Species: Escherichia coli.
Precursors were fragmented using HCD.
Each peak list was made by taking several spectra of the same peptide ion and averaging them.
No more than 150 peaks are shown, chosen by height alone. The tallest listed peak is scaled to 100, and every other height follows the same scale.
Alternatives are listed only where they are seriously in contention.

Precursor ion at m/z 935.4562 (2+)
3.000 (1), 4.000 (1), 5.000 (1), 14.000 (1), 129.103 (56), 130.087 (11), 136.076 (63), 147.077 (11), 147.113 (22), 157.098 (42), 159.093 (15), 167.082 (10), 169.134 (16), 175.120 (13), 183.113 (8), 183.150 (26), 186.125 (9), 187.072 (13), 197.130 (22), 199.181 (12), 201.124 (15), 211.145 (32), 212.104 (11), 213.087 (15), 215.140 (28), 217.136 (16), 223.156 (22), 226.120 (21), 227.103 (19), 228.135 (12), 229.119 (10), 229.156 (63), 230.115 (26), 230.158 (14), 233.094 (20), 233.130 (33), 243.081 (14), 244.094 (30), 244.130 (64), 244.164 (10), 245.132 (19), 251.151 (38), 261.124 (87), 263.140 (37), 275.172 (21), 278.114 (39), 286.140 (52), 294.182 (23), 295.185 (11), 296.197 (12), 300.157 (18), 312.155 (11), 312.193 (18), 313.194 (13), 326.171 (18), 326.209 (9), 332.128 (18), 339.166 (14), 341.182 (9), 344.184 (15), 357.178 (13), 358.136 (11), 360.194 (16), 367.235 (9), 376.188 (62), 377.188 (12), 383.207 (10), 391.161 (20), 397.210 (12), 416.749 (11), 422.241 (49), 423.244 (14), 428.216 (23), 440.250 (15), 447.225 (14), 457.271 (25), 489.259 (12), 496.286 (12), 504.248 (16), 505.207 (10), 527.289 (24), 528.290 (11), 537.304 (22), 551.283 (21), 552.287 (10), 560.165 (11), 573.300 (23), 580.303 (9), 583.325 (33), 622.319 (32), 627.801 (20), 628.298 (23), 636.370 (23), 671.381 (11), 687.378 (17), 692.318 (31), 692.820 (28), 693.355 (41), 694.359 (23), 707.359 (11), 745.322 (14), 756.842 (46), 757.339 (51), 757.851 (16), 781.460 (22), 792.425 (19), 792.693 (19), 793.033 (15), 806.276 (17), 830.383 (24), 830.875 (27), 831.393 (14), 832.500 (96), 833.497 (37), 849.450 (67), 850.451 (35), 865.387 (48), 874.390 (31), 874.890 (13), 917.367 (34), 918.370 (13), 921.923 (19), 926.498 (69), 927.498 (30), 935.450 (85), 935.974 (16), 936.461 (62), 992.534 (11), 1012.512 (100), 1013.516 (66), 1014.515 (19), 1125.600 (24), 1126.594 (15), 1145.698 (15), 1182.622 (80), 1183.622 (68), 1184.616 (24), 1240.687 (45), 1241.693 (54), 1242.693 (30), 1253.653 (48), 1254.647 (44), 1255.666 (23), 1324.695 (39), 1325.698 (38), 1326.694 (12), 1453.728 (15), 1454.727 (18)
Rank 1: GVEMEAAGIYGVAAEFGAK, confident, 99%
Matched intensity: 35% | Protein's organism: Escherichia coli | Residues whose order the peaks leave open: G1-V2, G17-A18
Annotation:
129.103 a2
130.087 y1-NH3
136.076 Y immonium
147.113 y1
157.098 b2
201.124 y2-NH3
228.135 internal GVA
275.172 y3
286.140 b3
332.128 internal MEA
422.241 y4
423.244 y4 isotope
551.283 y5
552.287 y5 isotope
622.319 y6
693.355 y7
694.359 y7 isotope
745.322 b8
792.425 y8
849.450 y9
850.451 y9 isotope
935.450 parent++
1012.512 y10
1013.516 y10 isotope
1014.515 y10 2nd isotope
1125.600 y11
1126.594 y11 isotope
1182.622 y12
1183.622 y12 isotope
1184.616 y12 2nd isotope
1253.653 y13
1254.647 y13 isotope
1255.666 y13 2nd isotope
1324.695 y14
1325.698 y14 isotope
1326.694 y14 2nd isotope
1453.728 y15
1454.727 y15 isotope